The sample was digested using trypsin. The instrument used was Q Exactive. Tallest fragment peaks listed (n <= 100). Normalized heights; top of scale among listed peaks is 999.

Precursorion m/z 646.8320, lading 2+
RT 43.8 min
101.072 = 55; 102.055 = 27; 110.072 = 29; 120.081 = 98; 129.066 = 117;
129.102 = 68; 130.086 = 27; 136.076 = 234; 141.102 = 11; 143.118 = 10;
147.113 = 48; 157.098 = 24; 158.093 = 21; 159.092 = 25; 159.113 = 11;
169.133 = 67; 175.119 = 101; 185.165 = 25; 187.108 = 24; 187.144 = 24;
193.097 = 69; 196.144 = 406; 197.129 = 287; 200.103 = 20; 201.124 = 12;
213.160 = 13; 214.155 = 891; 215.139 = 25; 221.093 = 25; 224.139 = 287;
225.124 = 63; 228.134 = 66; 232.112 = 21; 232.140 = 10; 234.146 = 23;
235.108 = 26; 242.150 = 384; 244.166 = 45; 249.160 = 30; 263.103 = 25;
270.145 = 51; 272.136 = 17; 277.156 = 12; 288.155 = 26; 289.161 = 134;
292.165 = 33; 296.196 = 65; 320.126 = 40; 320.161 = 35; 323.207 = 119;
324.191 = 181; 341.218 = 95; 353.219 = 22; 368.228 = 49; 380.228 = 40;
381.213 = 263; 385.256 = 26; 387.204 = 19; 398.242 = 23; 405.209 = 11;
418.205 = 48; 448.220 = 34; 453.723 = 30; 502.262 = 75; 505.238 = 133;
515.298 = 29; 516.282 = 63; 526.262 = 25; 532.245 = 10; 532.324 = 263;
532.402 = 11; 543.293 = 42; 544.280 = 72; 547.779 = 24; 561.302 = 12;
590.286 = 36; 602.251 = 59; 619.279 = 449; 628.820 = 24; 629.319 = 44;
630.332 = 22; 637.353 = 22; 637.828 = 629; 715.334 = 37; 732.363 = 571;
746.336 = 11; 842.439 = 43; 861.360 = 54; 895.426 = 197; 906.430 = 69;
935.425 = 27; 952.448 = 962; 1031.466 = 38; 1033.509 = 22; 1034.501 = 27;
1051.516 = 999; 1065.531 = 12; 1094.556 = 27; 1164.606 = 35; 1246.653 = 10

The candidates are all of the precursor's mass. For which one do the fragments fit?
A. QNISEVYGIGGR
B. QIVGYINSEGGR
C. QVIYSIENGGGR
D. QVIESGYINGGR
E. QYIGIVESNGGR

Result: B, QIVGYINSEGGR. The number of matched b and y ions is 4 for A, 17 for B, 8 for C, 9 for D and 6 for E.

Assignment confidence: secure, 99%
Peak assignments: 1051.52 (y10), 952.45 (y9), 214.16 (a2), 637.83 (precursor-H2O(2+)), 732.36 (y7), 619.28 (y6), 242.15 (b2), 224.14 (b2-H2O), 381.21 (b4-NH3), 136.08 (imm Y), 895.43 (y8), 324.19 (b3-NH3), 289.16 (y3), 505.24 (y5), 323.21 (b3-H2O), 175.12 (y1), 341.22 (b3), 544.28 (b5-NH3), 193.10 (int(GY-CO)), 129.10 (int(VG-CO)), 228.13 (int(IN)), 225.12 (b2-NH3), 602.25 (y6-NH3), 101.07 (a1), 418.21 (y4), 543.29 (b5-H2O), 380.23 (b4-H2O), 715.33 (y7-NH3), 320.16 (int(VGY)), 1164.61 (y11), 448.22 (y8(2+)), 249.16 (int(YI-CO)), 935.43 (y9-NH3), 102.06 (imm E), 185.17 (int(IV-CO)), 221.09 (int(GY)), 526.26 (y10(2+)), 157.10 (int(VG)), 398.24 (b4), 1033.51 (y10-H2O), 158.09 (y1-NH3), 272.14 (y3-NH3), 213.16 (int(IV)), 277.16 (int(YI)), 561.30 (b5), 232.14 (y2)